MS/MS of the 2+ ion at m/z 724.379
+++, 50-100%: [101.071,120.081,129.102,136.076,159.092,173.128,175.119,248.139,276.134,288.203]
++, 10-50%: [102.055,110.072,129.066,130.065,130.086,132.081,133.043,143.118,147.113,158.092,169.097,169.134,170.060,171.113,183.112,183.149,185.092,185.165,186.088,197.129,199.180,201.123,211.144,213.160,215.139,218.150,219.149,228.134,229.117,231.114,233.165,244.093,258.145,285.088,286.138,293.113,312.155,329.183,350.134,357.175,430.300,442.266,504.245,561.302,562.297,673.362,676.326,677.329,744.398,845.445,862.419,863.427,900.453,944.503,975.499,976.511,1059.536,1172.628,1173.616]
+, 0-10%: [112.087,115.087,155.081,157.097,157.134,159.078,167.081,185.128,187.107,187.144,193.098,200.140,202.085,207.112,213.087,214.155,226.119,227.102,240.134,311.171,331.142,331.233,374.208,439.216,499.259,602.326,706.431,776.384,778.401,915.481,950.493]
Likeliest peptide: (cam)-AFIDVTAAAENIR
ID confidence: 0.85
Mods: carbamidomethylation on the N-terminus; Share of listed intensity explained: 30%; Bonds covered: 10 of 12; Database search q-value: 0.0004; Precursor neutral mass: 1446.743 Da; Order not fixed by the main ion series: A9-N11
What each peak is:
a2: 248.139
imm(F): 120.081
y2: 288.203
a1: 101.071
y1: 175.119
b2: 276.134
y8: 845.445
internal ENI: 357.175
y10: 1059.536
y7: 744.398
y11: 1172.628
b4: 504.245
y1-NH3: 158.092
imm(E): 102.055
y6: 673.362
b1: 129.066
imm(R-NH3): 112.087
y5: 602.326

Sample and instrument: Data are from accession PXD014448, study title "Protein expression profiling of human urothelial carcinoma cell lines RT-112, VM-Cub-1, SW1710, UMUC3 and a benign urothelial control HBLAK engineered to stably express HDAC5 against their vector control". Organism: Homo sapiens. Sample conditions: strain: HBLAK; material: cultured cells; genotype: empty vector control; health: benign urothelial; medium: CnT-Prime epithelial culture medium. The proteins had been digested by trypsin. Acquisition: HCD on Q Exactive.